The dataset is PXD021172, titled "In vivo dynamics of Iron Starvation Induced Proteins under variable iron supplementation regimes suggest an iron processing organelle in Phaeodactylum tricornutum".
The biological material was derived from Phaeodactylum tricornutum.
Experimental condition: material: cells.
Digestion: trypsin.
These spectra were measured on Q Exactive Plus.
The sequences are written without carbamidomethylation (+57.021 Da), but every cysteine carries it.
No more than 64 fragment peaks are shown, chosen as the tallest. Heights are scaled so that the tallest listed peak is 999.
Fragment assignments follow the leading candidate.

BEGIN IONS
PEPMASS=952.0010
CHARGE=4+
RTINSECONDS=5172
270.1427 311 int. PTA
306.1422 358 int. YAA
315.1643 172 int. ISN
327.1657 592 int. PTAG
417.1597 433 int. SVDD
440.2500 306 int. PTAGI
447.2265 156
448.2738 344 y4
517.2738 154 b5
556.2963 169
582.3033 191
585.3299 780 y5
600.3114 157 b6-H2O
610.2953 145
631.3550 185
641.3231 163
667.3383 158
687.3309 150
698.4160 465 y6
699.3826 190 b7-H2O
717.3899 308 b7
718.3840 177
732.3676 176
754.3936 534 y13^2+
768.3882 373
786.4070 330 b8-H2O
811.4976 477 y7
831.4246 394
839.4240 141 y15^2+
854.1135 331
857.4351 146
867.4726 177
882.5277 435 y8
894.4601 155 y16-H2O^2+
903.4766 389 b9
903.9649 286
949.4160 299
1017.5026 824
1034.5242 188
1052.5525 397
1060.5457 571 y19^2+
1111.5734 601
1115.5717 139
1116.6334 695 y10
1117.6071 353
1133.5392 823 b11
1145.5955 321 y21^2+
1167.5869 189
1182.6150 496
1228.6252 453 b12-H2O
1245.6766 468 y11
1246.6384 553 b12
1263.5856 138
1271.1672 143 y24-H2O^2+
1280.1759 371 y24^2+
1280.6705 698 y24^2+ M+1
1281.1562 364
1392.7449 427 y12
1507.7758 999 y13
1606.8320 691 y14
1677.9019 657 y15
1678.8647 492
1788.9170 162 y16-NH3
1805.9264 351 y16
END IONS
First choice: LAFGQTVSVDDIPTAGISNIQAVDFEYAALLHSTIK (99%)
Modified residues: none; Calculated monoisotopic mass: 3803.9622 Da; Mass error: +3.3 ppm; Share of listed intensity explained: 66%; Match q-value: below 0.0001; Taxon: Phaeodactylum tricornutum; Observed mass: 3803.975 Da; Residues whose order the peaks leave open: L1-Q5, T6-V7, S8-V9, P13-A15, G16-I17, S18-I20, Y27-A28, S33-K36